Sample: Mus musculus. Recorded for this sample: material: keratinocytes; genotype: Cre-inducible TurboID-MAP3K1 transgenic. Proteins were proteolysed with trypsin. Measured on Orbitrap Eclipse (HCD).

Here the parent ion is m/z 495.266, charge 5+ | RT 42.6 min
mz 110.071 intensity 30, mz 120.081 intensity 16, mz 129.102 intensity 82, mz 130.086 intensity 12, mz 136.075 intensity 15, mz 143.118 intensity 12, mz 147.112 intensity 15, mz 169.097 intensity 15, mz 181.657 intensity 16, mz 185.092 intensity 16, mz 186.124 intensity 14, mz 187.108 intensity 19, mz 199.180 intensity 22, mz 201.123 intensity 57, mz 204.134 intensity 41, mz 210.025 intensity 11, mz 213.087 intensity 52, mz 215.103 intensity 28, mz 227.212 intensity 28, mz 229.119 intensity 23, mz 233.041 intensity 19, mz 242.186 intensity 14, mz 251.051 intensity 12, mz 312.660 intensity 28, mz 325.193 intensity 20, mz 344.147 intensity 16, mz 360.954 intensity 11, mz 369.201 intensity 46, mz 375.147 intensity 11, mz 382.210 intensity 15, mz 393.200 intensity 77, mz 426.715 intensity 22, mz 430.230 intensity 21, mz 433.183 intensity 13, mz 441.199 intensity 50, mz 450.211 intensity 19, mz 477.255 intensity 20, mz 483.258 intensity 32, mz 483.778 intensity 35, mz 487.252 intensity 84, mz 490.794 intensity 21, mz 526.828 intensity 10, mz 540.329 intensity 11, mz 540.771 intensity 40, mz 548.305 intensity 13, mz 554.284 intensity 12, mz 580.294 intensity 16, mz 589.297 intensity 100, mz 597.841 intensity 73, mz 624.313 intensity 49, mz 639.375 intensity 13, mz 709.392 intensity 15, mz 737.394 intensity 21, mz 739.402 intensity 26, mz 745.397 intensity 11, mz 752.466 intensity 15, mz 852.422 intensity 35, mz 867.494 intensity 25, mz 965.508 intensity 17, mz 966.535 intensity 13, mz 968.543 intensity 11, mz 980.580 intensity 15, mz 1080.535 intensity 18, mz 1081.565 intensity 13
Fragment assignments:
- y11++, 589.297
- y5, 487.252
- y1-H2O, 129.102
- y11+++, 393.200
- b11++, 597.841
- internal DI-CO, 201.123
- internal PD, 213.087
- internal PDID, 441.199
- y6, 624.313
- y7++, 369.201
- y2, 204.134
- y10++, 540.771
- y8, 852.422
- y9++, 483.258
- imm(H), 110.071
- y6++, 312.660
- b2, 215.103
- internal DI, 229.119
- y8++, 426.715
- y4, 430.230
- y7, 737.394
- a2, 187.108
- y10, 1080.535
- y9, 965.508
- internal DID, 344.147
- y11-H2O++, 580.294
- internal PD-CO, 185.092
- y1, 147.112
- internal IK, 242.186
- y2-H2O, 186.124
- internal PDIDI, 554.284
- y1-NH3, 130.086
- b14-H2O++, 745.397
- b10++, 540.329
Possible peptides:
  VDIKGPKLDIDTPDIDIHGPEGK, probability 0.99
Modifications: none
Elemental formula: C109H178N28O37
Calculated mass: 2471.2908 Da
Bonds covered: 13 of 22
Protein: AHNAK nucleoprotein (Ahnak, E9Q616)
Protein positions: 4331-4353
Order not fixed by the main ion series: V1-D2, I3-I10, P20-E21